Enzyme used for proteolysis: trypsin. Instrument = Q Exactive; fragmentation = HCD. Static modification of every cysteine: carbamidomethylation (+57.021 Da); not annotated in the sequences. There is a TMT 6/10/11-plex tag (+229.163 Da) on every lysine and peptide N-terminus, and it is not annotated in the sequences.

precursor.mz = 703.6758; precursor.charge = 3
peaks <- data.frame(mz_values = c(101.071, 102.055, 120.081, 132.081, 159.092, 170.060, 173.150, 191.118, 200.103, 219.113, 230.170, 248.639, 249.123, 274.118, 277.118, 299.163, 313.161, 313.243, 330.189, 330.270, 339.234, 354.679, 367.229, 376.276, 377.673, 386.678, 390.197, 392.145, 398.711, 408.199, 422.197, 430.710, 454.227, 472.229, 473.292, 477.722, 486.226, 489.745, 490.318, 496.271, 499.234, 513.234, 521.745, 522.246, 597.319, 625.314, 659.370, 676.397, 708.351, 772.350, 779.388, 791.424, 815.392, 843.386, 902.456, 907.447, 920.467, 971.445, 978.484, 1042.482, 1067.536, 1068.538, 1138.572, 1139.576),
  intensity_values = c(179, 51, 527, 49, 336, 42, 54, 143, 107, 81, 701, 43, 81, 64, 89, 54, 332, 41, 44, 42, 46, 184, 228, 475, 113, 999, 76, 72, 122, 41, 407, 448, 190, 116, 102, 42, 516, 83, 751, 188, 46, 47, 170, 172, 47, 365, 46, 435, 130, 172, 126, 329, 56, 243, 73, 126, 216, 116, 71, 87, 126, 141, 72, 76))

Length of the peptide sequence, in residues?
Its length is 13 residues.

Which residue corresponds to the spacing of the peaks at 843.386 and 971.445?
A difference of 128.059 is observed; it matches glutamine (Q), residue mass 128.059.

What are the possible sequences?
HEEM(+15.99)AQAFEDWNK
Conf.: near certain, 99%

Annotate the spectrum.
b4++ = 386.678 | y2 = 490.318 | whole tag = 230.170 | imm F = 120.081 | b6++ = 486.226 | y1 = 376.276 | y3 = 676.397 | b5++ = 422.197 | b3 = 625.314 | imm W = 159.092 | b3++ = 313.161 | y4 = 791.424 | b5 = 843.386 | b1 = 367.229 | y5 = 920.467 | b2 = 496.271 | imm Q = 101.071 | b4 = 772.350 | b7++ isotope = 522.246 | b7++ = 521.745 | int. AF-CO = 191.118 | y6 isotope = 1068.538 | b4-CH4SO = 708.351 | y6 = 1067.536 | b6-CH4SO = 907.447 | b5-CH4SO = 779.388 | b6 = 971.445 | b4-H2O++ = 377.673 | int. AQ = 200.103 | y2-NH3 = 473.292 | int. FE = 277.118 | b7 = 1042.482 | int. FE-CO = 249.123 | int. AF = 219.113 | y7 isotope = 1139.576 | y5-H2O = 902.456 | int. FED = 392.145 | y7 = 1138.572 | b7-CH4SO = 978.484 | a5 = 815.392 | imm E = 102.055 | b7-NH3++ = 513.234 | a3 = 597.319 | y3-NH3 = 659.370 | a1 = 339.234 | y3-NH3++ = 330.189 | b2++ = 248.639

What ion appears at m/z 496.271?
m/z 496.271 = b2; the first 2 residues (HE), charge 1+.

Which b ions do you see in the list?
b1, b2, b3, b4, b5, b6 and b7.

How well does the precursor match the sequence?
Referenced to the computed m/z of 703.6752, the error is +0.8 ppm.